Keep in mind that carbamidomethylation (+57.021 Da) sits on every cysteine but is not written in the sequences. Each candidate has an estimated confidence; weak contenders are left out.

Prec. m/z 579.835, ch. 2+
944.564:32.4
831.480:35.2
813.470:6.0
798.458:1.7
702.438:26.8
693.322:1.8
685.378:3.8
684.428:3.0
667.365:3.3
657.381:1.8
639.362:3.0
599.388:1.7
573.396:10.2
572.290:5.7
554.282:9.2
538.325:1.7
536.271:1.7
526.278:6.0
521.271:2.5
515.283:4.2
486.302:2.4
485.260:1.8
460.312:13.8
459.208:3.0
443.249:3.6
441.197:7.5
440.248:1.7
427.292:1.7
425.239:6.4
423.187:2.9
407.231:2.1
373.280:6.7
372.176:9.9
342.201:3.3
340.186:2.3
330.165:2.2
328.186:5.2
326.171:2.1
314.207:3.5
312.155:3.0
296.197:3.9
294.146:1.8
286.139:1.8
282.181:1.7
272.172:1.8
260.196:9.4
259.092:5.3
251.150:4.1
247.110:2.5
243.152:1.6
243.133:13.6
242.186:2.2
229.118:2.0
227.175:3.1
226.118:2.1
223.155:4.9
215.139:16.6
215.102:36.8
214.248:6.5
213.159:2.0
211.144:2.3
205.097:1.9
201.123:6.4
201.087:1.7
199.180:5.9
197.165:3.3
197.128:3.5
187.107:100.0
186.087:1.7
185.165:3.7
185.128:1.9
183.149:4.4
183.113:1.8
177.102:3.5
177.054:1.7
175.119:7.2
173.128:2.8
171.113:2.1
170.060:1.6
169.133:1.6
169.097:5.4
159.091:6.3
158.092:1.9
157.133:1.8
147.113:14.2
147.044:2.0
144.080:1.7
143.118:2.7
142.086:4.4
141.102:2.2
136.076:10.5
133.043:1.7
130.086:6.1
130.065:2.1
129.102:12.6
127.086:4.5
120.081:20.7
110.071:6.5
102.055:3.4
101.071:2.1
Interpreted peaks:
| m/z | ion |
|---|---|
| 147.11 | y1 |
| 260.20 | y2 |
| 373.28 | y3 |
| 460.31 | y4 |
| 573.40 | y5 |
| 702.44 | y6 |
| 831.48 | y7 |
| 944.56 | y8 |
| 215.10 | b2 |
| 328.19 | b3 |
| 129.10 | y1-H2O |
| 130.09 | y1-NH3 |
| 242.19 | y2-H2O |
| 684.43 | y6-H2O |
| 813.47 | y7-H2O |
| 187.11 | a2 |
| 173.13 | internal-IS-CO |
| 183.11 | internal-IS-H2O |
| 185.17 | internal-VL-CO |
| 199.18 | internal-LL-CO |
| 201.12 | internal-IS |
| 213.16 | internal-VL |
| 215.14 | internal-LE-CO |
| 227.18 | internal-LL |
| 243.13 | internal-LE |
| 259.09 | internal-EE |
| 296.20 | internal-ISL-H2O |
| 312.16 | internal-EIS-H2O |
| 314.21 | internal-ISL |
| 330.17 | internal-EIS |
| 342.20 | internal-VLE |
| 372.18 | internal-LEE |
| 427.29 | internal-ISLL |
| 443.25 | internal-EISL |
| 459.21 | internal-EEIS |
| 485.26 | internal-LEEI |
| 102.06 | E immonium |
Putative peptide: DVLEEISLLK
Confidence: 0.99
Alternatives: none
Modifications: none | Monoisotopic mass: 1157.6544 Da | Precursor neutral mass: 1157.655 Da

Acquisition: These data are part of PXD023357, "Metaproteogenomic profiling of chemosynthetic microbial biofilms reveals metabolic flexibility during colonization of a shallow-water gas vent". Experimental condition: organism: microbial mat metagenome (Epsilon- and Gammaproteobacteria); material: filamentous microbial biofilm; setting: shallow-water marine gas vent, about 3 m depth; extract: total protein, Laemmli buffer and urea, in-gel trypsin digest; method: label-free nanoLC-MS/MS, C18, Q Exactive HF, data-dependent acquisition. The peptides come from proteins digested with trypsin.